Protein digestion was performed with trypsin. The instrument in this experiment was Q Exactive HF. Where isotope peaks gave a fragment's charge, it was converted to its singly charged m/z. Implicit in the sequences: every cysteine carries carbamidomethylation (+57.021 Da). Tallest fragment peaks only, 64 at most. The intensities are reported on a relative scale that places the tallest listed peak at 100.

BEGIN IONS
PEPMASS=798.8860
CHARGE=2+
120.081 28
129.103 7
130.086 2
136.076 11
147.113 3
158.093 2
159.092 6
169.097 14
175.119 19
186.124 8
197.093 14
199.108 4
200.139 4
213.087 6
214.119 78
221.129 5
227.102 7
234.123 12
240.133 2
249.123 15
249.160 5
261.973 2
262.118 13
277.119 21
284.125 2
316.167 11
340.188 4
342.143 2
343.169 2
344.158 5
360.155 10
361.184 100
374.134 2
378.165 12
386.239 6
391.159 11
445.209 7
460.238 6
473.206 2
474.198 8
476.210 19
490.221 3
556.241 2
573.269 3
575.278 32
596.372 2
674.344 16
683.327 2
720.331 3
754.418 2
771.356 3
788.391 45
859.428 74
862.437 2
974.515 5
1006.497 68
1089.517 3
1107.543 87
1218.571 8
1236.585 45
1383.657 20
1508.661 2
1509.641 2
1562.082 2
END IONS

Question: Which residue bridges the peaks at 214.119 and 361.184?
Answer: For a gap of 147.065, the match is phenylalanine (F), with residue mass 147.068.

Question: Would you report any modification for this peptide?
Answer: The answer is no.

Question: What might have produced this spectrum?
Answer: VNFETFANVVDGER - firm, 99%

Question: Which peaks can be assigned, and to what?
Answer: b3 = 361.18 | y10 = 1107.54 | b2 = 214.12 | y8 = 859.43 | y9 = 1006.50 | y7 = 788.39 | b11 = 1236.59 | y5 = 575.28 | imm. F = 120.08 | internal-FE = 277.12 | y12 = 1383.66 | y4 = 476.21 | y1 = 175.12 | y6 = 674.34 | internal-TF = 249.12 | b2-NH3 = 197.09 | internal-NF = 262.12 | internal-FET = 378.17 | internal-NF-CO = 234.12 | internal-NFE = 391.16 | internal-FET-H2O = 360.16 | a2 = 186.12 | b11-H2O = 1218.57 | b3-NH3 = 344.16 | internal-TF-CO = 221.13 | b6-H2O = 720.33 | b5-H2O = 573.27 | y7-NH3 = 771.36 | y12-H2O++ = 683.33 | b4-NH3 = 473.21 | y1-NH3 = 158.09 | y3-H2O = 343.17

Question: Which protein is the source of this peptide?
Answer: aldehyde dehydrogenase (NAD(+)) (VDGE_03970, A0A444RYY2), residues 2 to 15; it is shared, with other genes numbering 1.

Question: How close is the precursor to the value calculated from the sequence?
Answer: The m/z should be 798.8863 in theory, so the error is -0.3 ppm.

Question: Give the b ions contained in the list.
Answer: b2, b3 and b11.